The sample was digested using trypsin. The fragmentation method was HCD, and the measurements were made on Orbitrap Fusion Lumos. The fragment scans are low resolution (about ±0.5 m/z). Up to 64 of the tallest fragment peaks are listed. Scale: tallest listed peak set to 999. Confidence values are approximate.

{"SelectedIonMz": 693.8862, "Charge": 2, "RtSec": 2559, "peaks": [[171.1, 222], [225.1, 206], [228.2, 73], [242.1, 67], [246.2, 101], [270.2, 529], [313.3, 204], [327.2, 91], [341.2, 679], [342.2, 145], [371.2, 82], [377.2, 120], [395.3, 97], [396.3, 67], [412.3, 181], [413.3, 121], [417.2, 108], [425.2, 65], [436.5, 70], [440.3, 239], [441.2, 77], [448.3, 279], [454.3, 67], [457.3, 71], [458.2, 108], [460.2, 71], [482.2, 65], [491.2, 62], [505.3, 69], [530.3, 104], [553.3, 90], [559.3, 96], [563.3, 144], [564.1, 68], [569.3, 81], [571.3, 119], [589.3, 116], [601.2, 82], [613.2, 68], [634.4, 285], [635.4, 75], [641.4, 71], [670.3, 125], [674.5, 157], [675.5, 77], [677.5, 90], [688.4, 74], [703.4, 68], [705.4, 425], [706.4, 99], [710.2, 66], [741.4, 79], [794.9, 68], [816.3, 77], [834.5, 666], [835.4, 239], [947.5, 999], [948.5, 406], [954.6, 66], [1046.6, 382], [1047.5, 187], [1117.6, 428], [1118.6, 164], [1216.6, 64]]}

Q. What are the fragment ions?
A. y2 +VK 246.2 | y3 +M 377.2 | y4 +A 448.3 | y5 +D 563.3 | y6 +A 634.4 | y7 +A 705.4 | y8 +E 834.5 | y9 +I 947.5 | y10 +V 1046.6 | y11 +A 1117.6 | y11++ 559.3 | y12 +V 1216.6 | b2 +GL 171.1 | b3 +V 270.2 | b4 +A 341.2 | b5 +V 440.3 | b6 +I 553.3 | y2-H2O 228.2 | y7-NH3 688.4 | y8-H2O 816.3 | a3 242.1 | a4 313.3 | a5 412.3 | b5 13C 441.2 | y5 13C 564.1 | y6 13C 635.4 | y7 13C 706.4 | y8 13C 835.4 | y9 13C 948.5 | y10 13C 1047.5 | y11 13C 1118.6

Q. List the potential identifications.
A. GLVAVIEAADAMVK (99%)

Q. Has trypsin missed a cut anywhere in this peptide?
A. No site was missed.

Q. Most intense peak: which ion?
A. m/z 947.5 corresponds to y9, i.e. the last 9 residues (IEAADAMVK), charge 1+.

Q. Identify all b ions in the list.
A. b2, b3, b4, b5 and b6.

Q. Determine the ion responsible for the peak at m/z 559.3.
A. The peak at m/z 559.3 is the ion y11++, which here means the last 11 residues (AVIEAADAMVK), charge 2+.